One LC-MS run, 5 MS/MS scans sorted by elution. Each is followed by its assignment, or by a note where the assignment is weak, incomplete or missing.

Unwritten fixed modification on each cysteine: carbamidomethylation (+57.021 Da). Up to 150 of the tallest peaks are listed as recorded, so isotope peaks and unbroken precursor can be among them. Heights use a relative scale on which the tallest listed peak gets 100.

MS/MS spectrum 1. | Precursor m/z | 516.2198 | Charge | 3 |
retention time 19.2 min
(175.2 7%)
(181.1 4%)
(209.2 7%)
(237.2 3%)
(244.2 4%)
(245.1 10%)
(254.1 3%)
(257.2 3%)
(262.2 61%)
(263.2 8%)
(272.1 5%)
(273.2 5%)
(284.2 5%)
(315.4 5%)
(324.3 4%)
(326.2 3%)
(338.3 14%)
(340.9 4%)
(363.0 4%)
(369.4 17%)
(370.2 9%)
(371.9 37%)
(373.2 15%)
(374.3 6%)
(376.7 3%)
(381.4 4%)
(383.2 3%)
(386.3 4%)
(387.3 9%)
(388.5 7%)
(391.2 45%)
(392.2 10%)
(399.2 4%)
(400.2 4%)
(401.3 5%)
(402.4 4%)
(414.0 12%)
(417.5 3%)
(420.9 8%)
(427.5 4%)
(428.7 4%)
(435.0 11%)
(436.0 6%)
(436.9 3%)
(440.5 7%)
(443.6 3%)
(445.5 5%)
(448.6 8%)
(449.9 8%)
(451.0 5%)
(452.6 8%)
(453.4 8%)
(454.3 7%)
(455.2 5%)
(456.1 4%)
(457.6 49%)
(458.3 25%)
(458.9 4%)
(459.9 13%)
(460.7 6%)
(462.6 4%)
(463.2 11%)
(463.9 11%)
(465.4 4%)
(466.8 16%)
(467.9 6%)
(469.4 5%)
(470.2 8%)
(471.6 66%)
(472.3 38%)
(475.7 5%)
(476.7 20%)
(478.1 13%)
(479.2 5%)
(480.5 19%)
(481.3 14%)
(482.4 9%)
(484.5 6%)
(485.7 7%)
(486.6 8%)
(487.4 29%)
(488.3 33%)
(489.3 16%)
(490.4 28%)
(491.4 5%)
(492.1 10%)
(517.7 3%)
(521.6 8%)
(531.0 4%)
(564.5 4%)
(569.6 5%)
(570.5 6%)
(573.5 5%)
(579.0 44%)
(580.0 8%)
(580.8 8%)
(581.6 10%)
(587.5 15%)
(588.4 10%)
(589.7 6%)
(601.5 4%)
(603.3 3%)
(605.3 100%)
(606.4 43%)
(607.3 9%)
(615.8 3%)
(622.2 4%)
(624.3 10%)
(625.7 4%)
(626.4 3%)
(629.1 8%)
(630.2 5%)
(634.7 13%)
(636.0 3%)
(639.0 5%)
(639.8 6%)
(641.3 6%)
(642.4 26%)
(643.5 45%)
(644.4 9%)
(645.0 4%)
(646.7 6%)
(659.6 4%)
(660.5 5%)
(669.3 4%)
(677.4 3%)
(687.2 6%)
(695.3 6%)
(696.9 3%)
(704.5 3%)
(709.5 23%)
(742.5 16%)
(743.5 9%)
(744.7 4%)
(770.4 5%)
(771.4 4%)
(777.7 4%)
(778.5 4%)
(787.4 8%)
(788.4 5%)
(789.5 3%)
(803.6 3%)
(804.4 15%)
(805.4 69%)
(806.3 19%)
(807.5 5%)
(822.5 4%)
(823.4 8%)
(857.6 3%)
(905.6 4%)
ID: N(-17.03)RDEGSYHVDESR
Assignment confidence: medium
Other possibilities: nothing close
Fragment annotation:
y5	605.3
b7	805.4
b8 2+	471.6
y2	262.2
y3	391.2
b11 2+	643.5
b10 2+	579.0
y5 isotope	606.4
y6 2+	371.9
b7 isotope	806.3
y6	742.5
y3-H2O	373.2
y3 isotope	392.2
y2-NH3	245.1
b6-H2O	624.3
y6 isotope	743.5
b7-H2O	787.4
y1	175.2
y3-H2O isotope	374.3
b2	254.1

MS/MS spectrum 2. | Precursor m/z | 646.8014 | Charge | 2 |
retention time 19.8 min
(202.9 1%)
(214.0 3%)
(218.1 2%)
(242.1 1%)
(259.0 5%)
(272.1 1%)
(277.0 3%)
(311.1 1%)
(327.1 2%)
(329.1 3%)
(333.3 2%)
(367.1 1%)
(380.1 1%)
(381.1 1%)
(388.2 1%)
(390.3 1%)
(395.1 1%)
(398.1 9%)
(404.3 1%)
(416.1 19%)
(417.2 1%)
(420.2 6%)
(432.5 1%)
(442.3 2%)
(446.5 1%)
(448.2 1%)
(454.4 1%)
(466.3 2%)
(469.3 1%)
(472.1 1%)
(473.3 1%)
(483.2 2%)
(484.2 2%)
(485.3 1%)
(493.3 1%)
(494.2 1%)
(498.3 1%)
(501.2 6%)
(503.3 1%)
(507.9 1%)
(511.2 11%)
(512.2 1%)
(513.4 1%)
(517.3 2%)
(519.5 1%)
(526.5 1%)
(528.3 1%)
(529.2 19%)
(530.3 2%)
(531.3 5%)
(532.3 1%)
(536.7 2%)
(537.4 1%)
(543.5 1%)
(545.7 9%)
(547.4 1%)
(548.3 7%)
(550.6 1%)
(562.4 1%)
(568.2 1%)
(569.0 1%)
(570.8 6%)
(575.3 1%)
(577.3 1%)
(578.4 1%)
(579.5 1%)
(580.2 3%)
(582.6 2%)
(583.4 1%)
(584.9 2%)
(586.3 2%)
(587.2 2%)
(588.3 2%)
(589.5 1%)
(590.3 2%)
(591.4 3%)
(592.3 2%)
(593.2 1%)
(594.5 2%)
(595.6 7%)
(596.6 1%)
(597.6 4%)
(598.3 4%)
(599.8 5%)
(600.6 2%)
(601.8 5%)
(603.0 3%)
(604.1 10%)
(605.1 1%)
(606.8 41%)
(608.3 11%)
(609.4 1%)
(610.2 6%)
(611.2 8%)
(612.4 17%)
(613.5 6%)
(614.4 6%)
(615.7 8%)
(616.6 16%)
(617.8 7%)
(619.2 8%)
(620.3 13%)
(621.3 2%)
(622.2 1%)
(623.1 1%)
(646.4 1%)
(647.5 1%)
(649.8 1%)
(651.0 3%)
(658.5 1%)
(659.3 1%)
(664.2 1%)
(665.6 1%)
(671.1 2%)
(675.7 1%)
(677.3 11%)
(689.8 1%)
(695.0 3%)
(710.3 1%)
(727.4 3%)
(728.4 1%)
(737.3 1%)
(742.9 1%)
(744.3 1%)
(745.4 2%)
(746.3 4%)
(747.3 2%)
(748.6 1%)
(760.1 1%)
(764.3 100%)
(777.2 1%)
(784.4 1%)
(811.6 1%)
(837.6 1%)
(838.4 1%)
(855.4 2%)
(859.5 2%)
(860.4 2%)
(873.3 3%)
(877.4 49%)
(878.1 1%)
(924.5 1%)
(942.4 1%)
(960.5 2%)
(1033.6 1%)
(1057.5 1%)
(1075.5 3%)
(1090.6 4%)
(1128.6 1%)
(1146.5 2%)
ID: SDGK(+27.99)ISEQSDAK
Assignment confidence: fairly high
Other possibilities: nothing close
Fragment annotation:
y7	764.3
y8	877.4
b4	416.1
b5	529.2
y6	677.3
b5-H2O	511.2
b4-H2O	398.1
y10 2+	545.7
y5	548.3
a5	501.2
y4	420.2
y5-NH3	531.3
y7-H2O	746.3
y10	1090.6
b8	873.3
b10	1075.5
b7-H2O	727.4
a6	588.3
b8-H2O	855.4
b7-H2O isotope	728.4
y5-NH3 isotope	532.3
b4 isotope	417.2
b5-H2O isotope	512.2

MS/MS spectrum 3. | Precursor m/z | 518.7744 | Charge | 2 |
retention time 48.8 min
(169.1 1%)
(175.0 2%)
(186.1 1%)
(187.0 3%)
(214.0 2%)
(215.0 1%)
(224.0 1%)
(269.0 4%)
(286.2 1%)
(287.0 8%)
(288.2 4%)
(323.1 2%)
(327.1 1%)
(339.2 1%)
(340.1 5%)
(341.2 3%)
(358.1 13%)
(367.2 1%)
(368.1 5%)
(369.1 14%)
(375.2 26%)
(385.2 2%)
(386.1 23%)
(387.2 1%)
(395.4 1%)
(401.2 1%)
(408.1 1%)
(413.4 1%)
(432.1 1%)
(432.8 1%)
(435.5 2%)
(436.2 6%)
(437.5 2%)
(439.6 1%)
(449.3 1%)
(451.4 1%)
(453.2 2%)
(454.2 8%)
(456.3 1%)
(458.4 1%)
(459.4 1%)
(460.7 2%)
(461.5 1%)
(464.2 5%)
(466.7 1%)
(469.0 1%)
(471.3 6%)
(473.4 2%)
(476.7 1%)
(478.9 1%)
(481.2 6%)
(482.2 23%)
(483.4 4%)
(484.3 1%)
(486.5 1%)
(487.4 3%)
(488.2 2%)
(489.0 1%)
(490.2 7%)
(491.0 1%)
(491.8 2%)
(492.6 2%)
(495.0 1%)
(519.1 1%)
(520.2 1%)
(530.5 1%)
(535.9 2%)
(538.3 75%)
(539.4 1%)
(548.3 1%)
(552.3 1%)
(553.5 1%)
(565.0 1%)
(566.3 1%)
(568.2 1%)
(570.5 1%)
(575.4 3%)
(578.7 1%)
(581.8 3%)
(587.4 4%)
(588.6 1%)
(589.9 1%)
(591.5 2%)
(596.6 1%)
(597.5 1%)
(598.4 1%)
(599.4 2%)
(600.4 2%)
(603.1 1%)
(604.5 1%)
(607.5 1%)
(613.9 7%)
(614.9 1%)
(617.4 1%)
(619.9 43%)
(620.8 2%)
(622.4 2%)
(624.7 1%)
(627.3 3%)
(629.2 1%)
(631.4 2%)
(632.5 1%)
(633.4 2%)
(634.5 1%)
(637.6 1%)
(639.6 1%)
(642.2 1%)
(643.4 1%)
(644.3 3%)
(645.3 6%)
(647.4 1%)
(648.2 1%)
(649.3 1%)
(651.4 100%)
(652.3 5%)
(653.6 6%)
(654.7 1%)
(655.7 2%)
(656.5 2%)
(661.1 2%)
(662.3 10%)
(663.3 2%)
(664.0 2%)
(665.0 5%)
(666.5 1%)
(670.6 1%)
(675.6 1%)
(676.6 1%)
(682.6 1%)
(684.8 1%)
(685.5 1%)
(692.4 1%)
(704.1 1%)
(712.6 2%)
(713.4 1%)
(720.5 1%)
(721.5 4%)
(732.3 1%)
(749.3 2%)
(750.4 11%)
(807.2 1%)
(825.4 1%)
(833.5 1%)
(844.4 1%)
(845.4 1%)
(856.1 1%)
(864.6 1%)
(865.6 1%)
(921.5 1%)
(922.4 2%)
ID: N(+0.98)GNVLYSIR
Assignment confidence: fairly high
Other possibilities: nothing close
Fragment annotation:
y5	651.4
y4	538.3
y3	375.2
b5-NH3	482.2
b4	386.1
b4-NH3	369.1
a4 or y3-NH3	358.1
y6	750.4
b6	662.3
b3	287.0
b5-H2O	481.2
b6-NH3	645.3
y5 isotope	652.3
b4-H2O	368.1
y2	288.2
b3-H2O	269.0
b6-H2O	644.3
y1	175.0
b6 isotope	663.3
b4 isotope	387.2
y4 isotope	539.4

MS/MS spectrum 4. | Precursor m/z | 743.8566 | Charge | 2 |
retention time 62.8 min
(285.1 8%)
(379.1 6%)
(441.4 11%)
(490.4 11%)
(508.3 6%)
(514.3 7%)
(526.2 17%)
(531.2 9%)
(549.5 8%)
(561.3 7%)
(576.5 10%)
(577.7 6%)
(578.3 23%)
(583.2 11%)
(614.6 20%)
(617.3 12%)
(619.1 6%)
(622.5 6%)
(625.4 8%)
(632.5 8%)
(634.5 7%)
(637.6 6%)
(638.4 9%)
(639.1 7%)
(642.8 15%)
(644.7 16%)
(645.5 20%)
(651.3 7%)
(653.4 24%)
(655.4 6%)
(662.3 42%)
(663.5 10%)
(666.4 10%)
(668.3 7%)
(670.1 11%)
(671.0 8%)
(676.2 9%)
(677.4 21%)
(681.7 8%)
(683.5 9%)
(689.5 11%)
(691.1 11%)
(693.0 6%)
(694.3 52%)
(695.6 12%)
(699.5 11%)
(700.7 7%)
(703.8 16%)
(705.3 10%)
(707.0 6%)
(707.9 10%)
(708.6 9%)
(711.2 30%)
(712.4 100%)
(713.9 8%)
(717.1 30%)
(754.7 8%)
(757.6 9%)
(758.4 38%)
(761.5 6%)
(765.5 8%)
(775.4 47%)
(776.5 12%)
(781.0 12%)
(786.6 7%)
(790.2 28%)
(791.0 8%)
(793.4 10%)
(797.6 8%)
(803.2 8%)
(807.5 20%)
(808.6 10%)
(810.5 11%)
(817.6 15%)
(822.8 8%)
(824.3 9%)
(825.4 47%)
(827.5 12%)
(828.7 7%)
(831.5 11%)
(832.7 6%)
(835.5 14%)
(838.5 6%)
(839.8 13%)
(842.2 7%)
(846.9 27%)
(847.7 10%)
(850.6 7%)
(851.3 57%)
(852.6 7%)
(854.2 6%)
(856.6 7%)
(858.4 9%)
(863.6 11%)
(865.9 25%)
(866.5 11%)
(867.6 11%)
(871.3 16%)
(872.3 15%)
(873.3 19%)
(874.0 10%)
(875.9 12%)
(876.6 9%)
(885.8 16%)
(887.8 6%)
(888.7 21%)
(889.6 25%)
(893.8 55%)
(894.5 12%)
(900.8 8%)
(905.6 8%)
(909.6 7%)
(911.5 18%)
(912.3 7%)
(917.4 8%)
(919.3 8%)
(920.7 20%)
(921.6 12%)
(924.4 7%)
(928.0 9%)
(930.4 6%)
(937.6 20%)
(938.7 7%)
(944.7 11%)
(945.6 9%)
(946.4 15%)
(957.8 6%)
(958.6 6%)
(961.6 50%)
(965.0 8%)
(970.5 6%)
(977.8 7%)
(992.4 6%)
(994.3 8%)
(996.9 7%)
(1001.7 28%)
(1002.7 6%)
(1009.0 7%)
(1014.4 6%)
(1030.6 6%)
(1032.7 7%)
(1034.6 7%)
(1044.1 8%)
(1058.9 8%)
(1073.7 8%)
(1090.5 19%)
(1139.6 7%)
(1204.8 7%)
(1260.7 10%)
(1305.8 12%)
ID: ALYSNILGEENTY
Assignment confidence: high
Other possibilities: nothing close
Fragment annotation:
y6	712.4
b9	961.6
b7	775.4
y7	825.4
b6	662.3
b7-NH3	758.4
b10	1090.5
y4	526.2
b7 isotope	776.5
b12	1305.8
b5-H2O	531.2
b7-H2O	757.6
b5	549.5
b11	1204.8
y9-H2O	1034.6
y10	1139.6
y5	655.4
y4-H2O	508.3

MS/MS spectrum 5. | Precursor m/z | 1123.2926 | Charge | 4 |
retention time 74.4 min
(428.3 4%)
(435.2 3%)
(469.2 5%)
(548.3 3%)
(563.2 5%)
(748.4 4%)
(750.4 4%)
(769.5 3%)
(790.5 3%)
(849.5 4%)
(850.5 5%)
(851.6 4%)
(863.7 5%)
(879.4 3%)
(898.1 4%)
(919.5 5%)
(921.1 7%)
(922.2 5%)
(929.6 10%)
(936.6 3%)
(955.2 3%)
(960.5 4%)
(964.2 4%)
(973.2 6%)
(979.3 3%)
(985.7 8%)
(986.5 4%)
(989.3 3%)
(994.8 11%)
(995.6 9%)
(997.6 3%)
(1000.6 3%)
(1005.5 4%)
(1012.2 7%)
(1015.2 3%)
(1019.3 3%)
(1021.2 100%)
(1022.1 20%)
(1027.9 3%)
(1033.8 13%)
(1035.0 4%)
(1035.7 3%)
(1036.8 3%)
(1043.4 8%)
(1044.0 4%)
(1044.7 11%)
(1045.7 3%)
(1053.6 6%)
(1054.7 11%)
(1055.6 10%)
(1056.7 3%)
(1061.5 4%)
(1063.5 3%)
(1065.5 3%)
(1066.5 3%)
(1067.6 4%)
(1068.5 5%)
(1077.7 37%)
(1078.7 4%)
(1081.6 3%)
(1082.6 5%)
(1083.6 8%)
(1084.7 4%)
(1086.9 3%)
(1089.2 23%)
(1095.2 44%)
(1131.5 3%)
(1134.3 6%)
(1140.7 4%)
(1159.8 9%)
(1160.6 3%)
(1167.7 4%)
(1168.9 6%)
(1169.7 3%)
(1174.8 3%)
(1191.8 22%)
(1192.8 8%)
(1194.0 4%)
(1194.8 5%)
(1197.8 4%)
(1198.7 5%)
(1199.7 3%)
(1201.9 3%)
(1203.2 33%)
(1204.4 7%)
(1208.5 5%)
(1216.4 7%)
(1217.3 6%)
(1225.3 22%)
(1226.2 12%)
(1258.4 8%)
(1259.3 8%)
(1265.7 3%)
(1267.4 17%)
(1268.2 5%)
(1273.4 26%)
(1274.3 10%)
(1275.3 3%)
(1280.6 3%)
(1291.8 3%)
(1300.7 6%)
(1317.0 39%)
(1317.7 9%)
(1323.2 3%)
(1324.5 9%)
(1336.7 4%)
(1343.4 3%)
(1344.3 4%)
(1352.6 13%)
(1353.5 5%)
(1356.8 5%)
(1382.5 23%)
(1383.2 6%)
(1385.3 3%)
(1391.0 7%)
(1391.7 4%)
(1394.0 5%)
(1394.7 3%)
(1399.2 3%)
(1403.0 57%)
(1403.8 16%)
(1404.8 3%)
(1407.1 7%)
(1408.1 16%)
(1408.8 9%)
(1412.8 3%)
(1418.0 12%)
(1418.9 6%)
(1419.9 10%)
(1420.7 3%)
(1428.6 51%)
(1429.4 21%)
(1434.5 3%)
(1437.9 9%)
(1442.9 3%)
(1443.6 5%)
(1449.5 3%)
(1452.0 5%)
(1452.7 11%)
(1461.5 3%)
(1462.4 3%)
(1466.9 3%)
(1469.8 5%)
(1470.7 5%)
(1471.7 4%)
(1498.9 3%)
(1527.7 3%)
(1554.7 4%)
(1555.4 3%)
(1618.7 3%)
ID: GFDPSSPVLHELTFQAMSYDLLPIENDVYKYETSGIGEAR at M+1
Assignment confidence: low
Other possibilities: GFDPSSPVLHELTFQAMSYDLLPIEN(+0.98)DVYKYETSGIGEAR - very low
Fragment annotation for the first candidate:
y18 2+	1021.2
y23 2+	1317.0
y19 2+	1077.7
y22 2+	1273.4
y24 2+	1382.5
b22 2+	1225.3
y21 2+	1191.8
a13 or y36-H2O 3+	1352.6
y25 2+	1418.0
b19 2+	1054.7
b17 2+	929.6
b21-H2O 2+	1159.8
y25-H2O 2+	1408.8
y10	1082.6
y9	919.5
y8	790.5
b14	1527.7

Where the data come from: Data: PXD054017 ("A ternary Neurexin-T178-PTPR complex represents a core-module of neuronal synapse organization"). The study's record names Mus musculus and Rattus norvegicus. Experimental condition: material: brain membrane fraction; treatment: affinity purification with anti-NRX1-3; method: Orbitrap Elite, CID top10. Proteins were proteolysed with trypsin. Fragments were measured at unit resolution, so match them within 0.5 m/z.